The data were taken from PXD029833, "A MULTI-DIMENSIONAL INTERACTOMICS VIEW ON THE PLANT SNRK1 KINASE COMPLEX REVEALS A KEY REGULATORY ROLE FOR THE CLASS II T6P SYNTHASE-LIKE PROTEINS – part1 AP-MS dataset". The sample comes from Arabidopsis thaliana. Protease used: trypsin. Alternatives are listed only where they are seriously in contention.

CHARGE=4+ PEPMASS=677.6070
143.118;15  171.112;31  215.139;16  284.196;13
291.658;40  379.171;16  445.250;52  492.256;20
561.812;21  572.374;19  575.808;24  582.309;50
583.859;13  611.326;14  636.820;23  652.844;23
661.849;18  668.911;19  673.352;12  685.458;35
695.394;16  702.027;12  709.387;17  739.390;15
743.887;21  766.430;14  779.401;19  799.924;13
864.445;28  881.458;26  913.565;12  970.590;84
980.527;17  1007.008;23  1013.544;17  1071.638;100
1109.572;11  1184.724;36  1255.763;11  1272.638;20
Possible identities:
  (ac)-AQHLLHGTLHATIYEVDALHGGGVR - very strong, 99%
Mods: acetylation on the N-terminus
Elemental formula: C120H187N37O35
Calculated mass: 2706.3990 Da
Error: -0.1 ppm
Neutral mass: 2706.399 Da
Residues whose order the peaks leave open: A1-H3, L5-L9, G21-R25
Peak identities:
internal-TL: 215.139
y6 2+: 291.658
b3: 379.171
y5: 445.250
b4: 492.256
b10 2+: 575.808
y6: 582.309
b11 2+: 611.326
y12 2+: 636.820
b12-H2O 2+: 652.844
b12 2+: 661.849
prec-NH3 4+: 673.352
y7: 695.394
b13-H2O 2+: 709.387
y21 3+: 739.390
y14 2+: 743.887
y8: 766.430
y15 2+: 779.401
b14 2+: 799.924
b15 2+: 864.445
y9: 881.458
y10: 980.527
b18 2+: 1007.008
b9: 1013.544
y11: 1109.572
y12: 1272.638